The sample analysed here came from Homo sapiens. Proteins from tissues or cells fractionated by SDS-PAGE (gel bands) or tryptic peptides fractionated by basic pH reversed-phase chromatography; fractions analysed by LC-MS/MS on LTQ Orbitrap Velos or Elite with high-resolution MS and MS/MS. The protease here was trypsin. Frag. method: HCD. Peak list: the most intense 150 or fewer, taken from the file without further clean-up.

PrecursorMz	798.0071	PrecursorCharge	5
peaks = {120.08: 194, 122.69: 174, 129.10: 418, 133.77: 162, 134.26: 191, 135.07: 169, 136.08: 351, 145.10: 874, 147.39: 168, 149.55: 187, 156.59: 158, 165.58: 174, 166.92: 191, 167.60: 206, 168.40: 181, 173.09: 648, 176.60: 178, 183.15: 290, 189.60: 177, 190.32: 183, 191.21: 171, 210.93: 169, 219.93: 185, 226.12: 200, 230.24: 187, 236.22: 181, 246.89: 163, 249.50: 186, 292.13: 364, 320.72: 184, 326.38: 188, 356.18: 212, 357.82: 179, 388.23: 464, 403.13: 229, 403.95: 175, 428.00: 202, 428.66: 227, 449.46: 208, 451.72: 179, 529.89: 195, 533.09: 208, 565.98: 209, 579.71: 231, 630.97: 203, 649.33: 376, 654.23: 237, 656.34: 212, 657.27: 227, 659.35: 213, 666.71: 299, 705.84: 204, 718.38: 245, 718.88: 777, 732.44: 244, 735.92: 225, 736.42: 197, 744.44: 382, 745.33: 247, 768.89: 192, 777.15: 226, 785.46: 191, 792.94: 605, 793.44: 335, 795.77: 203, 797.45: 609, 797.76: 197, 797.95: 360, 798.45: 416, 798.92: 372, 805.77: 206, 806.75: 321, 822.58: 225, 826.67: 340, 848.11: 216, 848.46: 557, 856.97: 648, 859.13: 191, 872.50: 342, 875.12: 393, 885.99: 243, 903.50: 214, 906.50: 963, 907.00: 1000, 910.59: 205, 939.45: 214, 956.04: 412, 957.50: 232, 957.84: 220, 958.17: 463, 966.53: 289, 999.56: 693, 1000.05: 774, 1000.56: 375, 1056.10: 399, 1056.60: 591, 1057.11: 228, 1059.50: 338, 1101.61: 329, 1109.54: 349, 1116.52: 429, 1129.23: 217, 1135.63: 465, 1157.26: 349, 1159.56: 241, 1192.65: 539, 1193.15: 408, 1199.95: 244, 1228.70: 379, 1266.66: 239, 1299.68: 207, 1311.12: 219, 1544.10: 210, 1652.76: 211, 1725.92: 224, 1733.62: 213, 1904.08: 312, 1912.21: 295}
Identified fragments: 388.23 is y4, 744.44 is y7 +EVK, 872.50 is y8 +Q, 1228.70 is y11 +KDL, 735.92 is y13^2+ +LE, 792.94 is y14^2+ +N, 856.97 is y15^2+ +Q, 906.50 is y16^2+ +V, 956.04 is y17^2+ +V, 999.56 is y18^2+ +S, 666.71 is y18^3+, 1056.10 is y19^2+ +L, 1192.65 is y22^2+ +DSA, 957.50 is y26^3+, 173.09 is b2 +TA, 1059.50 is b10, 1116.52 is b11 +G, 848.46 is y15-17^2+, 226.12 is b3-18, 145.10 is a2, 736.42 is y13^2+ isotope, 793.44 is y14^2+ isotope, 907.00 is y16^2+ isotope, 957.84 is y26^3+ isotope, 958.17 is y26^3+ 2nd isotope, 1000.05 is y18^2+ isotope, 1000.56 is y18^2+ 2nd isotope, 1056.60 is y19^2+ isotope, 1057.11 is y19^2+ 2nd isotope, 1193.15 is y22^2+ isotope
Putative peptide: TAAQKAQEAC[Carbamidomethyl]GPLEM[Oxidation]DSALSVVQNLEKDLQEVKAAAR
Assignment confidence: 90%
Elemental formula: C166H281N49O60S2 | Monoisotopic mass: 3984.9885 Da | Backbone bonds with an ion: 15 of 36 | Protein: Talin-1 (TLN1, Q9Y490) | Position in protein: 1036-1072 | Precursor neutral mass: 3984.999 Da | Stretches of unproven order: T1-A2, A3-C10, P12-M15, D16-A18, L25-E26, K27-L29, E31-K33, A34-R37